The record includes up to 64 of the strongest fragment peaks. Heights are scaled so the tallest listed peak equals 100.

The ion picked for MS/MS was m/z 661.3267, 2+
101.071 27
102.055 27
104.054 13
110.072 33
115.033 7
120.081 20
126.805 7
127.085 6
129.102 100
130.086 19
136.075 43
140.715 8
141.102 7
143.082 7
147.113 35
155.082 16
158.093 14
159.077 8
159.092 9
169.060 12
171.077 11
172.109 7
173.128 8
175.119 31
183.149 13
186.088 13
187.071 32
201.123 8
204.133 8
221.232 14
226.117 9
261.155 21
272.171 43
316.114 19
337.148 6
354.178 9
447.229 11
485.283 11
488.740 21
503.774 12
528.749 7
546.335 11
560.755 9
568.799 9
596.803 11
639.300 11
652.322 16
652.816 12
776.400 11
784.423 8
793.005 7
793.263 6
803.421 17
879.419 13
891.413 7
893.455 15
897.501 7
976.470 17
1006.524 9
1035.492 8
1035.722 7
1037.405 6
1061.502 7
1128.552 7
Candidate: (+42.01)-SGELSNRFQGGK - 0.99
PTMs: acetylation on the N-terminus; Molecular formula: C55H88N18O20; Matched intensity: 44%; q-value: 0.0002; Order not shown by the fragments: S5-Q9
Assigned peaks: 101.071 = imm. Q; 102.055 = a1; 120.081 = imm. F; 129.102 = y1-H2O; 130.086 = y1-NH3; 147.113 = y1; 159.077 = a2; 169.060 = b2-H2O; 187.071 = b2; 204.133 = y2; 261.155 = y3; 316.114 = b3; 447.229 = y8(2+); 503.774 = y9(2+); 596.803 = y11(2+); 652.322 = parent-H2O(2+); 652.816 = parent-NH3(2+); 893.455 = y8; 1006.524 = y9; 1061.502 = b9

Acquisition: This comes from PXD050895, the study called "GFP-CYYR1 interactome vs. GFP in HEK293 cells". This sample is of Homo sapiens origin. GFP-Trap pull-down from transfected HEK293 lysates, on-bead trypsin/LysC digestion, C18 StageTip desalting; nanoLC (50 cm C18, 91 min gradient) on Q Exactive HF-X, data-dependent top-20 HCD, label-free quantification. Sample details: strain: HEK293; material: cell lysate; extract: GFP-Trap affinity pull-down. enzyme=trypsin. Acquisition: HCD on Q Exactive HF-X.